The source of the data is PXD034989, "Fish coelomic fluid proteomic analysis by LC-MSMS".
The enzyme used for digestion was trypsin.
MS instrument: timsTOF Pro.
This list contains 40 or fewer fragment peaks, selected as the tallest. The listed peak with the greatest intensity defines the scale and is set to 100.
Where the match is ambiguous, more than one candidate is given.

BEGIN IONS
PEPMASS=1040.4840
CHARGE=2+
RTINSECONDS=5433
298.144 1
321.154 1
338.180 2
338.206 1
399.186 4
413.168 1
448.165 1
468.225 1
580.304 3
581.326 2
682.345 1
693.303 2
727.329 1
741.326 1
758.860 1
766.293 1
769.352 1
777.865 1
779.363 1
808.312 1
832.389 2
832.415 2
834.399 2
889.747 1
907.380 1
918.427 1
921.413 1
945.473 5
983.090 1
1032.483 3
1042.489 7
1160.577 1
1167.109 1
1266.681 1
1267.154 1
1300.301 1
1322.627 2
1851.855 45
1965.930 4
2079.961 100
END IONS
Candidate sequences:
- DIPAETMYDVLHDIEYR (confidence 0.98)
Modifications: none
Molecular formula: C92H138N22O31S
Matched intensity: 78%
Backbone bonds with an ion: 7 of 16
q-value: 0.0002
Order not fixed by the main ion series: D1-I2, P3-E5, T6-M7, Y8-V10, H12-D13, I14-E15, Y16-R17
What each peak is: y2-NH3 = 321.154; y2 = 338.180; int(PAET) = 399.186; y4 = 580.304; y12-NH3²⁺ = 769.352; y12²⁺ = 777.865; y6 = 832.389; y7 = 945.473; y10 = 1322.627; y15 = 1851.855; parent = 2079.961